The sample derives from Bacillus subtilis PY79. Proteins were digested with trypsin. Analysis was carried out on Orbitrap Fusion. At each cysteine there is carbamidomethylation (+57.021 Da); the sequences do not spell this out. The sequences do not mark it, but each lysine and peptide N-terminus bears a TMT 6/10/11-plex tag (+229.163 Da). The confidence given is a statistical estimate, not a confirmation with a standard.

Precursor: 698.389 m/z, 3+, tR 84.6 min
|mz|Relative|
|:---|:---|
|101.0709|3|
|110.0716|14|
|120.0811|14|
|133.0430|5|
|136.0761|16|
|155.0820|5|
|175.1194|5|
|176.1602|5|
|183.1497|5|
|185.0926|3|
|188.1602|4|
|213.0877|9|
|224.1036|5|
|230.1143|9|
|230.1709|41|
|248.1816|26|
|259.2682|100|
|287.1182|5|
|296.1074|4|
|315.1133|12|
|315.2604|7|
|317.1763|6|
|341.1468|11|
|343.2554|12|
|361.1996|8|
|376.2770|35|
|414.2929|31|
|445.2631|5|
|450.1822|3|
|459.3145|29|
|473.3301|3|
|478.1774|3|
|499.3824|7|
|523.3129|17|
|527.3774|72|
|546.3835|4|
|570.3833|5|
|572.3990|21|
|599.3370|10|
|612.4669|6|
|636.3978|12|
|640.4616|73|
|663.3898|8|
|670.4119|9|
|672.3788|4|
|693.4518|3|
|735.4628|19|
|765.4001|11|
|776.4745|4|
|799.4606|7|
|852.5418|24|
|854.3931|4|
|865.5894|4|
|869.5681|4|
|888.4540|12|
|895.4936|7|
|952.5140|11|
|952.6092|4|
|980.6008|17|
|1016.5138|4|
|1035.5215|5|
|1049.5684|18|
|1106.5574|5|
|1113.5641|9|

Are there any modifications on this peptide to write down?
Yes, the peptide carries oxidation on M13.

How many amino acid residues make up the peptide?
Its length is 14 residues.

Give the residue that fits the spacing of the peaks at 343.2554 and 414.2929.
The peaks are 71.0375 apart, matching alanine (A) with residue mass 71.0371.

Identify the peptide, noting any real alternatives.
LALLPDQPGCYLM[Oxidation]K (99%)

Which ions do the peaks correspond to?
376.28	y1
523.31	y2
636.40	y3
799.46	y4
1016.51	y6
1113.56	y7
343.26	b1
414.29	b2
527.38	b3
640.46	b4
852.54	b6
980.60	b7
459.31	y2-CH4SO
572.40	y3-CH4SO
735.46	y4-CH4SO
895.49	y5-CH4SO
952.51	y6-CH4SO
1049.57	y7-CH4SO
315.26	a1
499.38	a3
612.47	a4
952.61	a7
315.11	internal-PGC
341.15	internal-PDQ
478.18	internal-PGCY
101.07	imm(Q)
133.04	imm(C(cam))
136.08	imm(Y)
230.17	cleaved tag

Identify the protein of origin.
UvrABC system protein C (uvrC, P14951), residues 9 to 22.

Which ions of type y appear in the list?
y1, y2, y3, y4, y6 and y7.

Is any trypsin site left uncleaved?
None.

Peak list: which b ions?
b1, b2, b3, b4, b6 and b7.